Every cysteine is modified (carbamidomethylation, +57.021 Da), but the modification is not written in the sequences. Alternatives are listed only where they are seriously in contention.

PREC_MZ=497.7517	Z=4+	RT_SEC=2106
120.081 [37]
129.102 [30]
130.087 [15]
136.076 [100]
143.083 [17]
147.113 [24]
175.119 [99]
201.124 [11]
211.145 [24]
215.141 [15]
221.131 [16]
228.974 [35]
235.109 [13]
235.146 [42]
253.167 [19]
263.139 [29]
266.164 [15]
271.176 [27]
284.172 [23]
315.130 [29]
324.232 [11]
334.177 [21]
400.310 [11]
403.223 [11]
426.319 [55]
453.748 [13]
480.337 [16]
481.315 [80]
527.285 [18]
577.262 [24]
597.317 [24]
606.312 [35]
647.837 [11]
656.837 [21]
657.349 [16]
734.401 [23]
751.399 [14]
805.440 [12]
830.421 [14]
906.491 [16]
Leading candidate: VYAAGDVTGTFTAHEAIHK 99%
Chemical formula: C89H134N24O28; Error: -1.1 ppm; Explained intensity: 58%; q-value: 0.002; Termini: one end was not made by the enzyme; Residues the ladder does not order: V1-Y2, A4-D6, G9-T10, H14-I17
Marked peaks: imm. F = 120.081, y1-H2O = 129.102, y1-NH3 = 130.087, imm. Y = 136.076, internal AA = 143.083, y1 = 147.113, internal VT = 201.124, internal YA = 235.109, a2 = 235.146, b2 = 263.139, y2-H2O = 266.164, y2 = 284.172, internal AAGD = 315.130, b3 = 334.177, y7^2+ = 403.223, y8^2+ = 453.748, y9^2+ = 527.285, b6 = 577.262, y11-H2O^2+ = 597.317, y11^2+ = 606.312, y12-H2O^2+ = 647.837, y12^2+ = 656.837, y6 = 734.401, y7 = 805.440, y8 = 906.491

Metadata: Conditions of this sample: organism: Metallosphaera javensis and Candidatus Micrarchaeota ARM-1; material: whole cells; treatment: co-culture with symbiont ARM-1. Proteolytic enzyme: trypsin. MS instrument: Orbitrap Exploris 480 | fragmentation: HCD.